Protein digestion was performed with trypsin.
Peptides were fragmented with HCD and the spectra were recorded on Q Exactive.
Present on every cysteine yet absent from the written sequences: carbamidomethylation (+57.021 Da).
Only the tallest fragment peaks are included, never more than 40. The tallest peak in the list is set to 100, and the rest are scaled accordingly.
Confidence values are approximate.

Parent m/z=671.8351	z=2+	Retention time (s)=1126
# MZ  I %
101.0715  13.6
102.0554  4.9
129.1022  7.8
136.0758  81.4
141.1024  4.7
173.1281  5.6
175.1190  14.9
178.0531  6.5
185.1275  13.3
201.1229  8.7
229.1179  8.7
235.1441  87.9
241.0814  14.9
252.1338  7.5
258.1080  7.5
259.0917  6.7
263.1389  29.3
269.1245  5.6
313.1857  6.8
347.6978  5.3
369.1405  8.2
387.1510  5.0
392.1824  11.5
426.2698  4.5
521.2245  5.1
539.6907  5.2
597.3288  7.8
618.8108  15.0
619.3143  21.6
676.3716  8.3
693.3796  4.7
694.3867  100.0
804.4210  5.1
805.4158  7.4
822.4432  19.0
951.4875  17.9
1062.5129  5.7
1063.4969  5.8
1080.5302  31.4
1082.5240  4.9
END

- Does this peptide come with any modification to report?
  The answer is yes: a heavy SILAC label on R11.

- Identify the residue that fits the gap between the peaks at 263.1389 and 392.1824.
  A difference of 129.0435 is observed; it matches glutamate (E), residue mass 129.0426.

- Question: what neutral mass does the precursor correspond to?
  It is 1341.656 Da, since (m/z − 1.00728) × 2 gives that value.

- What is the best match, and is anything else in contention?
  YVEEQPGNLQR[Label:13C(6)15N(4)] [0.99]

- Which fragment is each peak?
  185.1275 y1 | 313.1857 y2 | 426.2698 y3 | 597.3288 y5 | 694.3867 y6 | 347.6978 y6^2 | 822.4432 y7 | 951.4875 y8 | 1080.5302 y9 | 263.1389 b2 | 392.1824 b3 | 521.2245 b4 | 805.4158 y7-NH3 | 1062.5129 y9-H2O | 1063.4969 y9-NH3 | 235.1441 a2 | 201.1229 internal-VE-CO | 229.1179 internal-VE | 241.0814 internal-EE-H2O | 258.1080 internal-EQ | 259.0917 internal-EE | 269.1245 internal-PGN | 369.1405 internal-EEQ-H2O | 387.1510 internal-EEQ | 101.0715 immonium Q | 102.0554 immonium E | 136.0758 immonium Y

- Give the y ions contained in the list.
  y1, y2, y3, y5, y6, y7, y8 and y9.